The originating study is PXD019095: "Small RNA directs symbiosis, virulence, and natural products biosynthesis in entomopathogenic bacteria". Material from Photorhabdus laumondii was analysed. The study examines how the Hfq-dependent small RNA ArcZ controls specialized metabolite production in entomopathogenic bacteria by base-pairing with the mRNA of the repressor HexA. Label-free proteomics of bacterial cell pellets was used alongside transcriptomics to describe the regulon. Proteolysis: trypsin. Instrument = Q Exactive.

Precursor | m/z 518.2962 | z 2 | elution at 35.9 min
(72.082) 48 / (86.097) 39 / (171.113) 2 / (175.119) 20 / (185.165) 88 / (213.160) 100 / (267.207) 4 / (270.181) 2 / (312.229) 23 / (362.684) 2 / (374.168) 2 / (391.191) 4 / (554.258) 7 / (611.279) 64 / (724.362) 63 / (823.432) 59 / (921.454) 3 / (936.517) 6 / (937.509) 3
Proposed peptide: VLVLGYTDR
Assignment confidence: 99%
Mods: none; Calculated mass: 1034.5760 Da; Mass error: +1.7 ppm; Intensity explained: 99%; Bond coverage: 7 of 8; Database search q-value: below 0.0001; Protein: Outer membrane protein A (ompA, A0A6L9JDQ2); Position in protein: 274-282; Protein's organism: Photorhabdus laumondii
Annotated peaks: 72.08 imm(V) | 86.10 imm(L/I) | 171.11 int LG | 175.12 y1 | 185.17 a2 | 213.16 b2 | 270.18 int VLG | 312.23 b3 | 362.68 y6++ | 374.17 y3-NH3 | 391.19 y3 | 554.26 y4 | 611.28 y5 | 724.36 y6 | 823.43 y7 | 936.52 y8 | 937.51 y8 isotope